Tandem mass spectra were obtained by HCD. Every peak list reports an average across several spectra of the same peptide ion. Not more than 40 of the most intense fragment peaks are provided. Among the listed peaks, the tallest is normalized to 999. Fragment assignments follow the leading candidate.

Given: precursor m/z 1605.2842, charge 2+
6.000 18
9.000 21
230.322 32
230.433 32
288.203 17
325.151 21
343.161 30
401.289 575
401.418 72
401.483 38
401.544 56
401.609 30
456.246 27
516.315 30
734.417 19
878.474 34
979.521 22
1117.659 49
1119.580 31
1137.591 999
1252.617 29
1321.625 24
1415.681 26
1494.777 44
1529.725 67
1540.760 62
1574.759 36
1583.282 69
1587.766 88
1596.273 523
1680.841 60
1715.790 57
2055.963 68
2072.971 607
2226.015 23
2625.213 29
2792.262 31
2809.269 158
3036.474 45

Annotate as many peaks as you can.
288.203 (y2), 401.289 (y3), 516.315 (y4), 734.417 (y6), 878.474 (y8), 979.521 (y9), 1137.591 (y11), 1252.617 (y12), 1415.681 (y13), 1529.725 (y14), 1715.790 (y16), 1540.760 (y28++), 343.161 (b3), 456.246 (b4), 1494.777 (b13), 1680.841 (b15), 2072.971 (b18), 2809.269 (b26), 1119.580 (y11-H2O), 2226.015 (y20-NH3), 325.151 (b3-H2O), 2055.963 (b18-NH3), 2792.262 (b26-NH3), 1596.273 (precursor-H2O++)

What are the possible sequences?
EVNLLGQNVNAWRGENYDGTTGSFADLLR (confidence 0.99)

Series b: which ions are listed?
b3, b4, b13, b15, b18 and b26.

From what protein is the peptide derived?
tRNA-2-methylthio-N(6)-dimethylallyladenosine synthase (miaB, P0AEI1), residues 195 to 223.

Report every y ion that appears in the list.
y2, y3, y4, y6, y8, y9, y11, y12, y13, y14, y16 and y28.

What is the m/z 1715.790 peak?
Peak m/z 1715.790 -> y16: the last 16 residues (GENYDGTTGSFADLLR), charge 1+.